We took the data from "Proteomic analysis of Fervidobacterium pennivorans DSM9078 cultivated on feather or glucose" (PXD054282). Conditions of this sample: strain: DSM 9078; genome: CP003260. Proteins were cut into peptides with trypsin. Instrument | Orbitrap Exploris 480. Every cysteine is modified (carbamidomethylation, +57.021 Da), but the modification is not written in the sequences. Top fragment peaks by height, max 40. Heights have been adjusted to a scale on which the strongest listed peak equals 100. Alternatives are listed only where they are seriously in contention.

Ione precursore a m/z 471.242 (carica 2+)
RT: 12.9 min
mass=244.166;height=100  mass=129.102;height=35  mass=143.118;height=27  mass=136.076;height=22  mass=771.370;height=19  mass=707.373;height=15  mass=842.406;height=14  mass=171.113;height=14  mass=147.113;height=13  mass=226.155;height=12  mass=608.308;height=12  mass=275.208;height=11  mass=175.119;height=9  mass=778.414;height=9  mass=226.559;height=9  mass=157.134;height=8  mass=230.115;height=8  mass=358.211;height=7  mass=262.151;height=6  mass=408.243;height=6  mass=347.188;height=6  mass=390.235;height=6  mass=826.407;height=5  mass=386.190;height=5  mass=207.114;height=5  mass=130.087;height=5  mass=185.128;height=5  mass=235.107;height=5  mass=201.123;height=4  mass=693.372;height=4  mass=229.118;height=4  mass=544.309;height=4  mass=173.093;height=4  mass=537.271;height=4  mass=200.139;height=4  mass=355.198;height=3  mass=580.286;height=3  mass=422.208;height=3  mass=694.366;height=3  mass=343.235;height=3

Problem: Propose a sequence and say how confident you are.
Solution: VAYAM(+15.99)DKK
Chance of being right: 99%

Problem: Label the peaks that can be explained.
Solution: y1-18 = 129.102; a2 = 143.118; Y immonium = 136.076; y6 = 771.370; y6-64 = 707.373; y7 = 842.406; b2 = 171.113; y1 = 147.113; y5 = 608.308; y2 = 275.208; y7-64 = 778.414; y3 = 390.235; y6(2+) = 386.190; y1-17 = 130.087; y5-64 = 544.309; y4 = 537.271

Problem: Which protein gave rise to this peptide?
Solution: ABC-type dipeptide transport system, periplasmic component (Ferpe_1837, H9UEE5), residues 330 to 337.

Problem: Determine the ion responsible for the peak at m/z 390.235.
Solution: At m/z 390.235: y3, corresponding to the last 3 residues (DKK), charge 1+.